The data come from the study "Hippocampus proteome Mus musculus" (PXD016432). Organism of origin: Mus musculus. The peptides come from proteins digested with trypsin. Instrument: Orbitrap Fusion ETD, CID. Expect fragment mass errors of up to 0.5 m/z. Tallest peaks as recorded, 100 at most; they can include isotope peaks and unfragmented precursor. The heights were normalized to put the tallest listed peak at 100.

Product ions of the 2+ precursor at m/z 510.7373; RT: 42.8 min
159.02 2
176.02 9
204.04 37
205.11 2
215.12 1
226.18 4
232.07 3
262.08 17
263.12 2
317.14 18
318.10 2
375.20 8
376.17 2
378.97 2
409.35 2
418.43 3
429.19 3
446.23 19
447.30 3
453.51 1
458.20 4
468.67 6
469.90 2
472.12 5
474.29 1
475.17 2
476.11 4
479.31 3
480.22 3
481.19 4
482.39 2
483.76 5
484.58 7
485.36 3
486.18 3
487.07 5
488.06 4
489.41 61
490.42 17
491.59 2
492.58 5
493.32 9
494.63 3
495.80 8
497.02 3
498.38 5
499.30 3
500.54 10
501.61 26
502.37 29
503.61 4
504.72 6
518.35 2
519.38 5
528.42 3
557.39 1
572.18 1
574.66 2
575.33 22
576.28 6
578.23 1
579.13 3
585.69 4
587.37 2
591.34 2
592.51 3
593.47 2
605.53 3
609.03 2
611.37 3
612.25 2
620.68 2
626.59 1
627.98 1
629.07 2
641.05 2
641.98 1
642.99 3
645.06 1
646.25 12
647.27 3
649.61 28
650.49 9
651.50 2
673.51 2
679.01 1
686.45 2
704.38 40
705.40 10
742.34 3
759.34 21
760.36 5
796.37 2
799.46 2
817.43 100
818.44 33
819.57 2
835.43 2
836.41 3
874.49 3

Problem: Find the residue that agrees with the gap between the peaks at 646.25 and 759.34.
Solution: A difference of 113.09 is observed; it matches leucine or isoleucine (L/I), residue mass 113.08.

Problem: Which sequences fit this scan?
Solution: [+43.0058]-C[+57.0215]IEEAIDK
Probability: 0.90

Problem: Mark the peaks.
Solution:
176.02  a1
204.04  b1
262.08  y2
317.14  b2
375.20  y3
376.17  y3 iso1
446.23  y4 or b3
501.61  prec-H2O 2+
575.33  y5
576.28  y5 iso1
646.25  b5
647.27  b5 iso1
704.38  y6
705.40  y6 iso1
759.34  b6
760.36  b6 iso1
799.46  y7-H2O
817.43  y7
818.44  y7 iso1
874.49  b7

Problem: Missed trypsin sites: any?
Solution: None were missed.

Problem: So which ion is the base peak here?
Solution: mz=817.43; ion=y7; description=the last 7 residues (IEEAIDK), charge 1+

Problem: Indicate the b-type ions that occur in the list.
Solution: b1, b2, b5, b6 and b7.